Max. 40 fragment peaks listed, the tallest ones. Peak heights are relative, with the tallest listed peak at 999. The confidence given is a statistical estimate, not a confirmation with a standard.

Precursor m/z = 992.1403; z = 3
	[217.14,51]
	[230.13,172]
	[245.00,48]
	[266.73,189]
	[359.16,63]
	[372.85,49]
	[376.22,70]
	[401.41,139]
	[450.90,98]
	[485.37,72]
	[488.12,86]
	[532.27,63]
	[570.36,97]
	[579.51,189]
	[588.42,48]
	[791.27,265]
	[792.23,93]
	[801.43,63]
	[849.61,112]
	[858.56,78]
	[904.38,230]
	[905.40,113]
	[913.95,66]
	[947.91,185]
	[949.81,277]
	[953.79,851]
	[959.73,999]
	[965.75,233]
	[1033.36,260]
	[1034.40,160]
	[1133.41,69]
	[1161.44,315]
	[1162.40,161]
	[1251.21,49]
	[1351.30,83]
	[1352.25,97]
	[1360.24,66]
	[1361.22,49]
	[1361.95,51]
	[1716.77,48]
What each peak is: y1 +K(+229.16) at 376.22 | y2 +R at 532.27 | y2^2+ at 266.73 | y4^2+ +PD at 372.85 | y5 +G at 801.43 | y5^2+ at 401.41 | y6^2+ +V at 450.90 | y13 at 1716.77 | b1 +(+229.16)-E at 359.16 | b2 +E at 488.12 | b5 +SSE at 791.27 | b6 +L at 904.38 | b7 +E at 1033.36 | b8 +Q at 1161.44 | y7-H3PO4^2+ at 485.37 | y9-H3PO4^2+ at 579.51 | y14-H3PO4^2+ at 858.56 | b21-H3PO4^2+ at 1251.21 | a8 at 1133.41 | parent-H3PO4^3+ at 959.73 | b5 13C at 792.23 | b6 13C at 905.40 | b7 13C at 1034.40 | b8 13C at 1162.40
First choice: (+229.16)-EESSELEQPFAQDTSS(+79.97)VGPDRK(+229.16)
Confidence: 0.60
Could also be: (+229.16)-EESSELEQPFAQDTS(+79.97)SVGPDRK(+229.16) [0.25]; (+229.16)-EESSELEQPFAQDT(+79.97)SSVGPDRK(+229.16) [0.10]
Precursor neutral mass: 2973.399 Da

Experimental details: Sample: Homo sapiens. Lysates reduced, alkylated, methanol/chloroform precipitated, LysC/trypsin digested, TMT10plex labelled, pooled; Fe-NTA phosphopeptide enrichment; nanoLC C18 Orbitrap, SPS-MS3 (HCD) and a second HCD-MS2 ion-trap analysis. The sample: material: liver biopsy; clinical group: chronic hepatitis C virus infection; treatment: before and after direct-acting antiviral therapy mixed in TMT plex. MS used: Orbitrap Fusion. MS2 resolution: low (0.5 m/z tolerance).